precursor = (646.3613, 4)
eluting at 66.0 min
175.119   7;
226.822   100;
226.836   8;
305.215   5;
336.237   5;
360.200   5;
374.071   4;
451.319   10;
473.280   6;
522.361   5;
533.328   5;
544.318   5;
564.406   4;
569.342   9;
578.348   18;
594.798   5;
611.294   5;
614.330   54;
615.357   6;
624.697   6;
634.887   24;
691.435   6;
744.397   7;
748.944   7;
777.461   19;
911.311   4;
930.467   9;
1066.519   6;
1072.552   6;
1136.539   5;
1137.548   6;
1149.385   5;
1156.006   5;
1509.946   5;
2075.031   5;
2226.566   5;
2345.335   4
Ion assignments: 175.119 = y1+ | 360.200 = y3+ | 473.280 = y4+ | 544.318 = y5+ | 615.357 = y6+ | 744.397 = y7+ | 930.467 = y9+ | 578.348 = b5++ | 634.887 = b6++ | 691.435 = b7++ | 748.944 = b8++ | 777.461 = b9++ | 569.342 = b5-H2O++ | 305.215 = intact tag
Shortlist:
1. [+304.2071]-K[+304.2071]DTTTIIDGVGEEAAIQGR: 99%
PTMs: a TMTpro tag on the N-terminus and a TMTpro tag on K1 | Formula: C98[13C]14H190N26[15N]4O38 | Precursor error: -1.8 ppm | Intensity explained: 33% | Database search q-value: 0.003 | Peptide ends: one end was not made by the enzyme

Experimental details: Peptides were generated by digestion with trypsin. Measured on Orbitrap Fusion Lumos.